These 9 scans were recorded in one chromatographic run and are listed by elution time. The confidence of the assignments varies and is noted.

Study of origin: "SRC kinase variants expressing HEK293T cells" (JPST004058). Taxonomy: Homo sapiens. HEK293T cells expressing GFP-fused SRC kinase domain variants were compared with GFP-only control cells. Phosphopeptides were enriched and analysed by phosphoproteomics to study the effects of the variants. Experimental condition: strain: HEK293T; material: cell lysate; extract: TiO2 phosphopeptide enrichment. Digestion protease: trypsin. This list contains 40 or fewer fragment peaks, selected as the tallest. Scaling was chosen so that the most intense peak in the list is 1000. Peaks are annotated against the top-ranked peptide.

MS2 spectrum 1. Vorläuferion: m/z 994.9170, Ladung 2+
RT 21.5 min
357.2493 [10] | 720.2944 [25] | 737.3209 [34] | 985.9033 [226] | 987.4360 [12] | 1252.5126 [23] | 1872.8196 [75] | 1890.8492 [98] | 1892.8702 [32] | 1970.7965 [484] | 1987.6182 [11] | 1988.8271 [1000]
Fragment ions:
- y3 +IPK, 357.2493
- y11, 1252.5126
- b6, 737.3209
- b6-NH3, 720.2944
- p-H2O++, 985.9033
- p, 1988.8271
Putative peptide: QHLENDPGS(+79.97)NEDTDIPK
Certainty: 40%
Next best: QHLENDPGSNEDT(+79.97)DIPK [20%]; something unlisted [40%]

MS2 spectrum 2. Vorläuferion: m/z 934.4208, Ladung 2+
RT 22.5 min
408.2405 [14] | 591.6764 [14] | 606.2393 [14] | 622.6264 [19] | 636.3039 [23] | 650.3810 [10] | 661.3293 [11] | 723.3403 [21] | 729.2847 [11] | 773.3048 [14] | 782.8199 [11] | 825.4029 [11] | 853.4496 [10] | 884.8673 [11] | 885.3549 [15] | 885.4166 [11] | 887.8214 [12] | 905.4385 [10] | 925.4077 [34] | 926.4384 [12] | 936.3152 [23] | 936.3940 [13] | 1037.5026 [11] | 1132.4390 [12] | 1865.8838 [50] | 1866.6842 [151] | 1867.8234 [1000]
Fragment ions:
- b7, 636.3039
- b8 +S, 723.3403
- b11 +TVN, 1037.5026
- b10-H2O, 905.4385
- p-H3PO4++, 885.4166
- p-H2O++, 925.4077
- p, 1867.8234
Putative peptide: HGAGAEISTVNPEQYS(+79.97)K
Certainty: 40%
Next best: HGAGAEISTVNPEQY(+79.97)SK [15%]; something unlisted [45%]

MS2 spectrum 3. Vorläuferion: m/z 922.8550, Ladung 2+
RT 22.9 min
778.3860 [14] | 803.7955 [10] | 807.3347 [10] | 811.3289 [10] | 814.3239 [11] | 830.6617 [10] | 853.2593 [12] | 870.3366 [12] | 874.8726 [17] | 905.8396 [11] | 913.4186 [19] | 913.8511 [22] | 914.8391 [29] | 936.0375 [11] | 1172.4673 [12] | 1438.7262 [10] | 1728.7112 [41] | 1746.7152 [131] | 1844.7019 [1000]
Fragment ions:
- y7, 778.3860
- y14++, 803.7955
- p-H2O++, 913.8511
- p, 1844.7019
Putative peptide: HTGPNS(+79.97)PDT(+79.97)ANDGFVR
Certainty: 40%
Next best: HT(+79.97)GPNS(+79.97)PDTANDGFVR [15%]; something unlisted [45%]

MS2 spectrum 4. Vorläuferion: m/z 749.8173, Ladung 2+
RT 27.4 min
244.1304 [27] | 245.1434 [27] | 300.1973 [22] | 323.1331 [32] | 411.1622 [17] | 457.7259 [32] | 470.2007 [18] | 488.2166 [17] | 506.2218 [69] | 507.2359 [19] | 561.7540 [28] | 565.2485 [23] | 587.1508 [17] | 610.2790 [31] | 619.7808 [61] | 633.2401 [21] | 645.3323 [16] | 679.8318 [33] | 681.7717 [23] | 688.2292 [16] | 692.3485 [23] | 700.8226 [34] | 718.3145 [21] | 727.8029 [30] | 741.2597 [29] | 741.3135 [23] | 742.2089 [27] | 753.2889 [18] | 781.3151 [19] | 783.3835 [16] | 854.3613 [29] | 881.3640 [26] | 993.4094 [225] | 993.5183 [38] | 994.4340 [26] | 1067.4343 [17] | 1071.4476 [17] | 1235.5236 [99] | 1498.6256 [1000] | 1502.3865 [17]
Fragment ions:
- y5, 781.3151
- y7 +PD, 993.4094
- b4, 506.2218
- b6 +PD, 718.3145
- b7 +Y, 881.3640
- b4-H2O, 488.2166
- p-H3PO4++, 700.8226
- p-NH3++, 741.3135
- p, 1498.6256
Putative peptide: FDDKPDYSY(+79.97)LR
Certainty: 80%
Next best: FDDKPDY(+79.97)SYLR [5%]; something unlisted [15%]

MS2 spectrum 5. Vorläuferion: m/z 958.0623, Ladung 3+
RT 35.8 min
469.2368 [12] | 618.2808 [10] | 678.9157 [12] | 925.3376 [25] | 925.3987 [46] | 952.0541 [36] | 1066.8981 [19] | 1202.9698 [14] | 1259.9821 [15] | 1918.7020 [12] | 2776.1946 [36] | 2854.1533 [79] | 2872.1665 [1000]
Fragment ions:
- b5, 469.2368
- p-H3PO4+++, 925.3987
- p-H2O+++, 952.0541
- p, 2872.1665
Putative peptide: GPSLNPVLDY(+79.97)DHGSRSQESGY(+79.97)YDR
Certainty: 5%
Next best: GPSLNPVLDY(+79.97)DHGSRSQESGYY(+79.97)DR [5%]; GPSLNPVLDY(+79.97)DHGSRSQES(+79.97)GYYDR [5%]; GPSLNPVLDYDHGSRSQESGY(+79.97)Y(+79.97)DR [5%]; something unlisted [80%]

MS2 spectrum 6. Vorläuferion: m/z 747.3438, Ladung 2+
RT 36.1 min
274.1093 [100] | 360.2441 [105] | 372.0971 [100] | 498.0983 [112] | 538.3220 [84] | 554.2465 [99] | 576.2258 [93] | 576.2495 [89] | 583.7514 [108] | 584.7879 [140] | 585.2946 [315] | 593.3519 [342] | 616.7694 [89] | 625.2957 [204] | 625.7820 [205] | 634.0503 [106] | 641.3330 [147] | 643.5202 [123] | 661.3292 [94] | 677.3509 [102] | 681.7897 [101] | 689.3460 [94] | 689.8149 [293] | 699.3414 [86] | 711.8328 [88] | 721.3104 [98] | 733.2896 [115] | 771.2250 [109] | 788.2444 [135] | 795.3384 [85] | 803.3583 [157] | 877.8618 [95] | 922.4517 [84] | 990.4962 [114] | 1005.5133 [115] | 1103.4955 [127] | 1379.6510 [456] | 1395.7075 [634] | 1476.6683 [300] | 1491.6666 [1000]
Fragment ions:
- y5, 593.3519
- y9, 1103.4955
- y11 +LY, 1379.6510
- b6, 788.2444
- y9-H3PO4, 1005.5133
- y10-H3PO4++, 584.7879
- y11-H3PO4++, 641.3330
- b6-NH3, 771.2250
- b7-H3PO4, 803.3583
Putative peptide: NLYS(+79.97)DDIPHALR
Certainty: 90%

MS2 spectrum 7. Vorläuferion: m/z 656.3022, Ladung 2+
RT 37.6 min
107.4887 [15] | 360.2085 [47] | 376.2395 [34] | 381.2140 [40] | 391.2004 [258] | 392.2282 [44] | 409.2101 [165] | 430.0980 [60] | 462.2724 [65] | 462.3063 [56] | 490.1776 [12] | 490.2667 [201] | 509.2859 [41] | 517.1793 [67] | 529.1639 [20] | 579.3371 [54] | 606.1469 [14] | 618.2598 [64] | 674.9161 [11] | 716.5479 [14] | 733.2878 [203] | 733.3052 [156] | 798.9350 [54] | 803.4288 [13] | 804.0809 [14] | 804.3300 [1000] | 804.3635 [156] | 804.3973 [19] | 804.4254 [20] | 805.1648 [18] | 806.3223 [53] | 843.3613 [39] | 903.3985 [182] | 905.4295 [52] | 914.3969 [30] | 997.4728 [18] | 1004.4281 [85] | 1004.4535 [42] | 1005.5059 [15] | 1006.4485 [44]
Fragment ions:
- y4, 618.2598
- y5 +D, 733.2878
- y6 +A, 804.3300
- y7 +V, 903.3985
- y8 +T, 1004.4535
- b4, 409.2101
- b4-H2O, 391.2004
- b5-H2O, 490.2667
- a4, 381.2140
Putative peptide: (-17.03)-QPVTVADY(+79.97)ISR
Certainty: 99%

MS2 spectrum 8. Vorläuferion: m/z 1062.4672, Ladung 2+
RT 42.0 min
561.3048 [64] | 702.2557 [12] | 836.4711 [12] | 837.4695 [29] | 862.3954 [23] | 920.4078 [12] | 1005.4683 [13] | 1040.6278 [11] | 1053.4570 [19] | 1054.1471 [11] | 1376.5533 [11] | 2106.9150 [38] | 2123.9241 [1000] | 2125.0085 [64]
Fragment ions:
- y5, 561.3048
- y7 +FK, 836.4711
- y14++, 862.3954
- p-H2O++, 1053.4570
- p, 2123.9241
Putative peptide: DGIDDESY(+79.97)EAIFKPVMSK
Certainty: 40%
Next best: DGIDDES(+79.97)YEAIFKPVMSK [15%]; something unlisted [45%]

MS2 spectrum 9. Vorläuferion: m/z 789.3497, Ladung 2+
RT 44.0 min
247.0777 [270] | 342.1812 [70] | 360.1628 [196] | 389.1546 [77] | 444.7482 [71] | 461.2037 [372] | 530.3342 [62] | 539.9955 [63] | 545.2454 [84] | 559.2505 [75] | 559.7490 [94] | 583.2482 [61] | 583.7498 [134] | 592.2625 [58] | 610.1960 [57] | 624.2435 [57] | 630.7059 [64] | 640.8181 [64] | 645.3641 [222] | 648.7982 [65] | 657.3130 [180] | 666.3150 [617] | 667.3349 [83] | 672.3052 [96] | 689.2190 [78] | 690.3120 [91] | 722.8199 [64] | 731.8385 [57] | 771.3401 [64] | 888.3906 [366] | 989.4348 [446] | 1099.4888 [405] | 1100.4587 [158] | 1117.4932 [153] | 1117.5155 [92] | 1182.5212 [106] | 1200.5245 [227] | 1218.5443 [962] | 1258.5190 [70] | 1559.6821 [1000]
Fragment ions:
- y4, 530.3342
- y5 +D, 645.3641
- y6 +Y(+79.97), 888.3906
- y7 +T, 989.4348
- y8 +Q, 1117.4932
- y8++, 559.2505
- y9 +T, 1218.5443
- y10++ +L, 666.3150
- y11++ +M, 731.8385
- b2 +DM, 247.0777
- b3 +L, 360.1628
- b4 +T, 461.2037
- b6 +QT, 690.3120
- y8-H2O, 1099.4888
- y8-NH3, 1100.4587
- y9-H2O, 1200.5245
- y10-H2O++, 657.3130
- y11-H2O++, 722.8199
- b6-H2O, 672.3052
- y8++ isotope, 559.7490
Putative peptide: DMLTQTY(+79.97)DLIER
Certainty: 99%